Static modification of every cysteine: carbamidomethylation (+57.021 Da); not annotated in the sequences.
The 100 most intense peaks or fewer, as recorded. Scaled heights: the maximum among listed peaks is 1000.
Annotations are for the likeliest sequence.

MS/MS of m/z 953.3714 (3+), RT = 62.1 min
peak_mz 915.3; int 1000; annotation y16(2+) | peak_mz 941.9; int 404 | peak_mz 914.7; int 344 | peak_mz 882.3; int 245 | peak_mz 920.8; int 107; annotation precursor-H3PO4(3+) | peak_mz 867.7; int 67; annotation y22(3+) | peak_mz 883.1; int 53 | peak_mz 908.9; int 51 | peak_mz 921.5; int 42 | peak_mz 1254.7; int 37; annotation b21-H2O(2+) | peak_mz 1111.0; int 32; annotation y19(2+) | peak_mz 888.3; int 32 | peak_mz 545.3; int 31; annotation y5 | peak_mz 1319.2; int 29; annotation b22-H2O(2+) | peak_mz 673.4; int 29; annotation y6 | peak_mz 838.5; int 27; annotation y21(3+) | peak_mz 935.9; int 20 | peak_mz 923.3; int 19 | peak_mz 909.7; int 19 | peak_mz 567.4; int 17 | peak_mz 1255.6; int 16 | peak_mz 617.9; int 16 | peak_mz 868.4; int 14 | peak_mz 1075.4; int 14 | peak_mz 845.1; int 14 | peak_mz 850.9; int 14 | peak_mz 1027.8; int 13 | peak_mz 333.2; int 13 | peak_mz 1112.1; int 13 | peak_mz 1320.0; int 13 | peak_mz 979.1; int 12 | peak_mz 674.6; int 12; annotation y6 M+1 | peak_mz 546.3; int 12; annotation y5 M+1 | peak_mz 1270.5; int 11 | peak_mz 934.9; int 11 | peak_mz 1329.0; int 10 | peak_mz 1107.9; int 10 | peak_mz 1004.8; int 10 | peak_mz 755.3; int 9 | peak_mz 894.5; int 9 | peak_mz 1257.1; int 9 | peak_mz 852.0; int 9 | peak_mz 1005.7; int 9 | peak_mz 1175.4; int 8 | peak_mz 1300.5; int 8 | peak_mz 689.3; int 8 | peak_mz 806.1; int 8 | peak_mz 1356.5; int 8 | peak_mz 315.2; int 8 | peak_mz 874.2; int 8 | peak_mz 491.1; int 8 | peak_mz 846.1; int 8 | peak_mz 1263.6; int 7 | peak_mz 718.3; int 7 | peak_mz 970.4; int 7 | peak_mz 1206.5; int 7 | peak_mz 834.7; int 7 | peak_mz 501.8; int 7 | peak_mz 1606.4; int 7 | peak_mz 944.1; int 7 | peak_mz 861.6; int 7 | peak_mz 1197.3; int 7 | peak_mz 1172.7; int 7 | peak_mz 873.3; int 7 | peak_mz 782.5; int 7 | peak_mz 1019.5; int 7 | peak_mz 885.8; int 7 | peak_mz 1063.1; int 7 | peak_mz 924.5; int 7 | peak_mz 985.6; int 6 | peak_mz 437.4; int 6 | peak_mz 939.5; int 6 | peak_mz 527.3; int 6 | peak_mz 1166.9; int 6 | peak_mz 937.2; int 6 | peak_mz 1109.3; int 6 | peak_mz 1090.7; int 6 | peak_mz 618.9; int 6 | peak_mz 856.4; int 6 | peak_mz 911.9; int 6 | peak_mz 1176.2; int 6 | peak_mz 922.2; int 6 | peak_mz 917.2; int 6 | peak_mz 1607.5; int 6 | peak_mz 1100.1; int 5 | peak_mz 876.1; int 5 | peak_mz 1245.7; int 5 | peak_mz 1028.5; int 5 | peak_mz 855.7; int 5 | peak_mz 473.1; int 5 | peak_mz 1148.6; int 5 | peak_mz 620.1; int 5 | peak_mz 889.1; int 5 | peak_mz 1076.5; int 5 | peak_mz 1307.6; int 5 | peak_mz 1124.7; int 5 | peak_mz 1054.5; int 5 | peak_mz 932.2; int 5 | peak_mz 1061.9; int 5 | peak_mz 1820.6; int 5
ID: EESYES(+79.97)S(+79.97)GEHESLTMESLKPDEGK
Match confidence: long shot
Other contenders: EESYES(+79.97)SGEHES(+79.97)LTMESLKPDEGK, long shot; EES(+79.97)YESS(+79.97)GEHESLTMESLKPDEGK, long shot; EES(+79.97)YES(+79.97)SGEHESLTMESLKPDEGK, long shot

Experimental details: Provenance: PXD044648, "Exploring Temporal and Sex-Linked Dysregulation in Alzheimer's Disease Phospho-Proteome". The sample derives from Mus musculus. The proteins had been digested by trypsin. Instrument: LTQ Orbitrap Elite, CID. Fragments were measured at unit resolution, so match them within 0.5 m/z.